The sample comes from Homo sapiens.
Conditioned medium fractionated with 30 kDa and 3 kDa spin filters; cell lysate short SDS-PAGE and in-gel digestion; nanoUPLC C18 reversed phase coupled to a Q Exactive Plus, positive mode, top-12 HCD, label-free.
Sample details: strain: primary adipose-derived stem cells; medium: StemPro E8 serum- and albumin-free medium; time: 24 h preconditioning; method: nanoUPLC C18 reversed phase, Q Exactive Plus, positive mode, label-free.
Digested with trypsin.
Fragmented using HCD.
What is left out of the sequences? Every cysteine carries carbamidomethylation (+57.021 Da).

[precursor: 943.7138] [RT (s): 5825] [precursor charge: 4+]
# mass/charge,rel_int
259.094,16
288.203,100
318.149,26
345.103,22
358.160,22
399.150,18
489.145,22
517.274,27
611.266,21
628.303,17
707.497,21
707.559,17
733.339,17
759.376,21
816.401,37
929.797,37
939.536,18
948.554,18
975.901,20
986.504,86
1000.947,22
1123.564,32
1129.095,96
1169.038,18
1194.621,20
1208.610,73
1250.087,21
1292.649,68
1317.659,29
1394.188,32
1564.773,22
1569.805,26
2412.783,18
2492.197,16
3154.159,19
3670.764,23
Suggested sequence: GIDDNLDEIPDGEMPQVDHLVFVVHGIGPVCDLR via the M+1 peak
P(correct): 60%
Observed mass: 3770.826 Da (M+1 peak)
Peak identities:
288.203 → y2+
1129.095 → y20++
986.504 → y9+
816.401 → y7+
1123.564 → y10+
358.160 → int(LDE)
345.103 → int(DDN)
611.266 → b6-NH3+
759.376 → y6+
1194.621 → y21++
399.150 → int(PDGE)